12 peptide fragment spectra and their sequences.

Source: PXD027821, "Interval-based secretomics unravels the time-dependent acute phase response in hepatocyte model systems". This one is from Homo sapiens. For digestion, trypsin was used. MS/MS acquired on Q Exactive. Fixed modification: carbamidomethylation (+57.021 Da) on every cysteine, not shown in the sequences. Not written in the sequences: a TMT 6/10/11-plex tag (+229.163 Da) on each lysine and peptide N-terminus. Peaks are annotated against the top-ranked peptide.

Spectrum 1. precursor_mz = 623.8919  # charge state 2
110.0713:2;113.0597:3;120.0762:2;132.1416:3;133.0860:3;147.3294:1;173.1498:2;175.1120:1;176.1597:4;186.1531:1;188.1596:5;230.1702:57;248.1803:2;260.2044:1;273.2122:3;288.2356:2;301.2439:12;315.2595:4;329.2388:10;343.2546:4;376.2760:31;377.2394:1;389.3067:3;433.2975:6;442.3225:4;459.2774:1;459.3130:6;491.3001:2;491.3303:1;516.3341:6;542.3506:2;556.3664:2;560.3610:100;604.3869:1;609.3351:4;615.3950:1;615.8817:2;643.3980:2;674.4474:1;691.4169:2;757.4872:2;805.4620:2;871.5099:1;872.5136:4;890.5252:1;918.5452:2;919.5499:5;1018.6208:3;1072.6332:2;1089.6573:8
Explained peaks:
* 230.1702 = cleaved tag
* 301.2439 = a1
* 329.2388 = b1
* 376.2760 = y1
* 442.3225 = b2
* 491.3001 = y2
* 556.3664 = b3
* 604.3869 = y3
* 643.3980 = b4
* 691.4169 = y4
* 805.4620 = y5
* 871.5099 = b6
* 918.5452 = y6
Top candidate: VLNSLDK (99%)

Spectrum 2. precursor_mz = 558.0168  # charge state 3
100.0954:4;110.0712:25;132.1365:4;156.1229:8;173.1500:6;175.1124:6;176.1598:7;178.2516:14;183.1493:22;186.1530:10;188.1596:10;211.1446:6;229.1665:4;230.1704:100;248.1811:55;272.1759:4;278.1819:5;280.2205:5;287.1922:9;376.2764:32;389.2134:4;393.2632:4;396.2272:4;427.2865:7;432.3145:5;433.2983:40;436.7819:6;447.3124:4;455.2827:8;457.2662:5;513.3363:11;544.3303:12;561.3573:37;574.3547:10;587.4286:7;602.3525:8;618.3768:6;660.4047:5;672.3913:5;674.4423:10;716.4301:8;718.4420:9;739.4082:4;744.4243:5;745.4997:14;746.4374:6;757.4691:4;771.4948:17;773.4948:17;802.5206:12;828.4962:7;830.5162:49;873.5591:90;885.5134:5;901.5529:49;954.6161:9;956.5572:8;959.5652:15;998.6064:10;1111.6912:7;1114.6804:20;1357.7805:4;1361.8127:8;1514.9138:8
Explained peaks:
* 230.1704 = cleaved tag
* 376.2764 = y1
* 396.2272 = int PIQG
* 433.2983 = y2
* 544.3303 = y3-17
* 561.3573 = y3
* 587.4286 = b1
* 674.4423 = y4
* 745.4997 = a3
* 771.4948 = y5
* 773.4948 = b3
* 802.5206 = a4
* 830.5162 = b4
* 873.5591 = a5
* 901.5529 = b5
* 998.6064 = b6
* 1111.6912 = b7
Top candidate: KGEGAPIQGK (99%)

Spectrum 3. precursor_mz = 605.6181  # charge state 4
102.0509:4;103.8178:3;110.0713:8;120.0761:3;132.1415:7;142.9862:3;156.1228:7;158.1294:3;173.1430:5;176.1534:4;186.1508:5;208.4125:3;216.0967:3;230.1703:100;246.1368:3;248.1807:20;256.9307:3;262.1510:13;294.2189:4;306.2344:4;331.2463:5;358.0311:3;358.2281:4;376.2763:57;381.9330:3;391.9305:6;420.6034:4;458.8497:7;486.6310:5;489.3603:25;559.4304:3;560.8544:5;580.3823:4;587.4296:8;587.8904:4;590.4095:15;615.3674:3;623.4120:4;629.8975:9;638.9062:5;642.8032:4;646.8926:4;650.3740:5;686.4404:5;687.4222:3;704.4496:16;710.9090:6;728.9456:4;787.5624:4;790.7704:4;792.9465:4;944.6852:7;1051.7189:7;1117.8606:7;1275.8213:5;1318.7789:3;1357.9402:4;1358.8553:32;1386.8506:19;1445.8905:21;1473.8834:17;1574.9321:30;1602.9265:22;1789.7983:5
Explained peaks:
* 230.1703 = cleaved tag
* 294.2189 = b1^2
* 376.2763 = y1
* 489.3603 = y2
* 559.4304 = a1
* 587.4296 = b1
* 590.4095 = y3
* 629.8975 = b5^2
* 686.4404 = y4-18
* 687.4222 = y4-17
* 704.4496 = y4
* 944.6852 = b2
* 1358.8553 = a6
* 1386.8506 = b6
* 1445.8905 = a7
* 1473.8834 = b7
* 1574.9321 = a8
* 1602.9265 = b8
Top candidate: KKPCGQSEINTLK (99%)

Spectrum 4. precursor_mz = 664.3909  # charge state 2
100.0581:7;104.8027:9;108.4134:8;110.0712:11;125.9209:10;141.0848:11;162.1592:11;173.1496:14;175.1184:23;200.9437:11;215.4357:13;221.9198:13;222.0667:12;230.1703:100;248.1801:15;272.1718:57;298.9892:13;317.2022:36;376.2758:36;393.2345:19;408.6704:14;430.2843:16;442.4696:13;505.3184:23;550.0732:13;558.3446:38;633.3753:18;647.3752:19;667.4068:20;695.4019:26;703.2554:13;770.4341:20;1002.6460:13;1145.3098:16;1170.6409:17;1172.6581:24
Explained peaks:
* 110.0712 = imm H
* 230.1703 = cleaved tag
* 317.2022 = b1
* 376.2758 = y1
* 430.2843 = b2
* 505.3184 = y2
* 558.3446 = b3
* 633.3753 = y3
* 667.4068 = a4
* 695.4019 = b4
* 770.4341 = y4
Top candidate: SLQHQEK (99%)

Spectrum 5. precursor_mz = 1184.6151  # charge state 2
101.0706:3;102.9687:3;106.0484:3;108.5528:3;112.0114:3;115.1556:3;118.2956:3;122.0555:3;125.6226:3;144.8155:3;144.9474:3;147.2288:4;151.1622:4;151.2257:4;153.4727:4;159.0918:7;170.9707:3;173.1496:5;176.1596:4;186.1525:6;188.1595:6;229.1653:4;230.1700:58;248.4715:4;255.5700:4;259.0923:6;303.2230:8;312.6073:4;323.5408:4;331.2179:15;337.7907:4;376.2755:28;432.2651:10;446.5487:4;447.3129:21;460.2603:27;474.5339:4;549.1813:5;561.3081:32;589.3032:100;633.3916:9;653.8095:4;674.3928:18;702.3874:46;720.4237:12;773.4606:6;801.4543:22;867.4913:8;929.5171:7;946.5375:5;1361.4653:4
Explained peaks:
* 101.0706 = imm Q
* 159.0918 = imm W
* 230.1700 = cleaved tag
* 259.0923 = int EE
* 303.2230 = a1
* 331.2179 = b1
* 376.2755 = y1
* 432.2651 = a2
* 447.3129 = y2
* 460.2603 = b2
* 561.3081 = a3
* 589.3032 = b3
* 633.3916 = y3
* 674.3928 = a4
* 702.3874 = b4
* 720.4237 = y4
* 773.4606 = a5
* 801.4543 = b5
* 867.4913 = y5
* 929.5171 = b6
Top candidate: TEEIVQQNGASDFSWAK (99%)

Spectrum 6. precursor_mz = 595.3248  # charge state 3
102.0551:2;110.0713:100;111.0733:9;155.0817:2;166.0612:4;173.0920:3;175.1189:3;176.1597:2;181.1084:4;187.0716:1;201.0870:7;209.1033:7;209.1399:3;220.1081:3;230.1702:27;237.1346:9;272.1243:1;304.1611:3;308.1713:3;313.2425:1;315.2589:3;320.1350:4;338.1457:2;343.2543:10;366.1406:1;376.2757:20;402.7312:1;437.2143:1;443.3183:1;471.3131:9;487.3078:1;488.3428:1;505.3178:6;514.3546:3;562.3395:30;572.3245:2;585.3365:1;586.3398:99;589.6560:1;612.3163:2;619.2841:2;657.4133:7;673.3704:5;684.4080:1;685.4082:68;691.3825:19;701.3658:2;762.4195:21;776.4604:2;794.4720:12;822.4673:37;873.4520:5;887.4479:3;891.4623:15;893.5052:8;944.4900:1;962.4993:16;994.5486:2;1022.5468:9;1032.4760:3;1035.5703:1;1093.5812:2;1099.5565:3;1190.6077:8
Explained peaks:
* 102.0551 = imm E
* 110.0713 = imm H
* 111.0733 = imm H M+1
* 173.0920 = int AE-28
* 181.1084 = int HA-28
* 187.0716 = int EG
* 201.0870 = int AE
* 209.1033 = int HA
* 209.1399 = int VH-28
* 230.1702 = cleaved tag
* 237.1346 = int VH
* 272.1243 = int AEA
* 308.1713 = int VHA
* 315.2589 = a1
* 320.1350 = int HAE-18
* 338.1457 = int HAE
* 343.2543 = b1
* 376.2757 = y1
* 402.7312 = b5-18^2
* 437.2143 = int VHAE
* 443.3183 = a2
* 471.3131 = b2
* 487.3078 = y2-18
* 505.3178 = y2
* 562.3395 = y3
* 586.3398 = b3
* 657.4133 = a4
* 673.3704 = y4-18
* 685.4082 = b4
* 691.3825 = y4
* 762.4195 = y5
* 794.4720 = a5
* 822.4673 = b5
* 873.4520 = y6-18
* 891.4623 = y6
* 893.5052 = b6
* 944.4900 = y7-18
* 962.4993 = y7
* 994.5486 = a7
* 1022.5468 = b7
* 1093.5812 = b8
* 1099.5565 = y8
Top candidate: LQDVHAEAEGEK (99%)

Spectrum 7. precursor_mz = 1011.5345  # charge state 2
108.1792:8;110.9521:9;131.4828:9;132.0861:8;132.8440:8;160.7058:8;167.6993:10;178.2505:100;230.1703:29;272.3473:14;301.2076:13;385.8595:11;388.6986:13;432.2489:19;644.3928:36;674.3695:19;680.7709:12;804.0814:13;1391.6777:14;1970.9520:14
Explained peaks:
* 230.1703 = cleaved tag
* 301.2076 = b1
* 432.2489 = b2
* 644.3928 = y4
* 674.3695 = b4
Top candidate: AMIEVEDFVDPNGK (90%)

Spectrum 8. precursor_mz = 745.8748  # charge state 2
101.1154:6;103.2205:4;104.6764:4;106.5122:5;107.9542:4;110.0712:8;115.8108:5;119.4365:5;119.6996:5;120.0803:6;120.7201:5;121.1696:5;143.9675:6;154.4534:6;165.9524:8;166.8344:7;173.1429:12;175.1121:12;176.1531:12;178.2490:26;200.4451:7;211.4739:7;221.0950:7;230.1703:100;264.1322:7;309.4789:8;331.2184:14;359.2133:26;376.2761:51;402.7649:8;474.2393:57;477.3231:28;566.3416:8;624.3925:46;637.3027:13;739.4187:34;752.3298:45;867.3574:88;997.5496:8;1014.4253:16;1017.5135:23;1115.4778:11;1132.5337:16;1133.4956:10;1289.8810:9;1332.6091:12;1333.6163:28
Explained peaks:
* 120.0803 = imm F
* 230.1703 = cleaved tag
* 331.2184 = a1
* 359.2133 = b1
* 376.2761 = y1
* 474.2393 = b2
* 477.3231 = y2
* 624.3925 = y3
* 637.3027 = b3
* 739.4187 = y4
* 752.3298 = b4
* 867.3574 = b5
* 1014.4253 = b6
* 1017.5135 = y6
* 1115.4778 = b7
* 1132.5337 = y7
Top candidate: EDYDDFTK (99%)

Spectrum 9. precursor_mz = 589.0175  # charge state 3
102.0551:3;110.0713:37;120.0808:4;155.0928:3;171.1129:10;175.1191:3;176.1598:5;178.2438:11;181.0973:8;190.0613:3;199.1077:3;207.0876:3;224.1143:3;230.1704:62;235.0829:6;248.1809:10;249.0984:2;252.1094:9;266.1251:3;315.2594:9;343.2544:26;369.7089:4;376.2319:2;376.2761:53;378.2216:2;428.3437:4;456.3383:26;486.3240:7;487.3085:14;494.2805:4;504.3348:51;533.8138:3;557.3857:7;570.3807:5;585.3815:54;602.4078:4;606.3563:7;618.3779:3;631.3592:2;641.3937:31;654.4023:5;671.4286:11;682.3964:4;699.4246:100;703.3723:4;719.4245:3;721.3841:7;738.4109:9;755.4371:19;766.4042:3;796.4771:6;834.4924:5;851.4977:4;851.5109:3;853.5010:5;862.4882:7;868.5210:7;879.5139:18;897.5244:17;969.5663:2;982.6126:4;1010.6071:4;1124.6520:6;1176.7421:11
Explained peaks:
* 102.0551 = imm E
* 110.0713 = imm H
* 171.1129 = int PT-28
* 181.0973 = int PT-18
* 199.1077 = int PT
* 224.1143 = int NH-28
* 230.1704 = cleaved tag
* 252.1094 = int NH
* 266.1251 = int HQ
* 315.2594 = a1
* 343.2544 = b1
* 369.7089 = y4-17^2
* 376.2761 = y1
* 378.2216 = y4^2
* 428.3437 = a2
* 456.3383 = b2
* 486.3240 = y2-18
* 487.3085 = y2-17
* 504.3348 = y2
* 533.8138 = y7^2
* 557.3857 = a3
* 585.3815 = b3
* 631.3592 = b9^2
* 641.3937 = y3
* 671.4286 = a4
* 682.3964 = b4-17
* 699.4246 = b4
* 738.4109 = y4-17
* 755.4371 = y4
* 796.4771 = b5
* 851.4977 = y5-17
* 868.5210 = y5
* 879.5139 = b6-18
* 897.5244 = b6
* 969.5663 = y6
* 982.6126 = a7
* 1010.6071 = b7
* 1124.6520 = b8
Top candidate: LLENPTINHQK (99%)

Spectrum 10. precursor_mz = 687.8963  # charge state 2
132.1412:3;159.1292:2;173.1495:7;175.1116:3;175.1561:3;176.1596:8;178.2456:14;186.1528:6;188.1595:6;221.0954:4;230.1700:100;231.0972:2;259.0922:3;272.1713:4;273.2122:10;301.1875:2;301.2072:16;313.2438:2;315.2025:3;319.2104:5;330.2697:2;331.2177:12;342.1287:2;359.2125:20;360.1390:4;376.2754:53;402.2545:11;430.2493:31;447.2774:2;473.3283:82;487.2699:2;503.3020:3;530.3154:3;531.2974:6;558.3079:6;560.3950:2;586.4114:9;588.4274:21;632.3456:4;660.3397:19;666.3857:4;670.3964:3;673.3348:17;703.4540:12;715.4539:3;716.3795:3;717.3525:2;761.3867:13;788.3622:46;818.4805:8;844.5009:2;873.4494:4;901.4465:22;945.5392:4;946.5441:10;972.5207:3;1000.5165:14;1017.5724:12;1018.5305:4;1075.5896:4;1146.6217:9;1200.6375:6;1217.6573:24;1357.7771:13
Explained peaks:
* 230.1700 = cleaved tag
* 273.2122 = a1
* 301.2072 = b1
* 342.1287 = int ETE-18
* 360.1390 = int ETE
* 376.2754 = y1
* 402.2545 = a2
* 430.2493 = b2
* 473.3283 = y2
* 503.3020 = a3
* 531.2974 = b3
* 586.4114 = y3
* 632.3456 = a4
* 660.3397 = b4
* 715.4539 = y4
* 844.5009 = y5
* 945.5392 = y6
Top candidate: AETEEIPK (99%)

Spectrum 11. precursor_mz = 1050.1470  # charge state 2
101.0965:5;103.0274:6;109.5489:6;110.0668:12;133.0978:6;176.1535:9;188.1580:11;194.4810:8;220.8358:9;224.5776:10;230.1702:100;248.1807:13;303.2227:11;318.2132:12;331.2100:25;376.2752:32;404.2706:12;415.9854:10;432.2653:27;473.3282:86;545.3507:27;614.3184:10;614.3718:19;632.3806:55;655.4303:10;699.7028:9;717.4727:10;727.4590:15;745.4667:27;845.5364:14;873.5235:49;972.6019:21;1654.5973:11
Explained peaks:
* 230.1702 = cleaved tag
* 303.2227 = a1
* 376.2752 = y1
* 404.2706 = a2
* 432.2653 = b2
* 473.3282 = y2
* 545.3507 = b3
* 614.3718 = b4-18
* 632.3806 = b4
* 717.4727 = a5
* 727.4590 = b5-18
* 745.4667 = b5
* 873.5235 = b6
Top candidate: TTLSIQVLTAQQLPK (99%)

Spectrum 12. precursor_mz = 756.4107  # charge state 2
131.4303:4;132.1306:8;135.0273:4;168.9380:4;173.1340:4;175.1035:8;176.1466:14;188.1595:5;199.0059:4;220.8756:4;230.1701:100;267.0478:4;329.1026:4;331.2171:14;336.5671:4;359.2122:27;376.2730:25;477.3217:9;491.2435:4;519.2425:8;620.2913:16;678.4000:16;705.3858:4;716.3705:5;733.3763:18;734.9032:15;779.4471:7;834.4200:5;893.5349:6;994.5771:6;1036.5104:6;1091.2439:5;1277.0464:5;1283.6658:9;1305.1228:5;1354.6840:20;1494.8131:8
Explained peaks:
* 230.1701 = cleaved tag
* 331.2171 = a1
* 359.2122 = b1
* 376.2730 = y1
* 477.3217 = y2
* 491.2435 = a2
* 519.2425 = b2
* 620.2913 = b3
* 678.4000 = y4
* 733.3763 = b4
* 779.4471 = y5
* 834.4200 = b5
Top candidate: ECTLTSNTK (99%)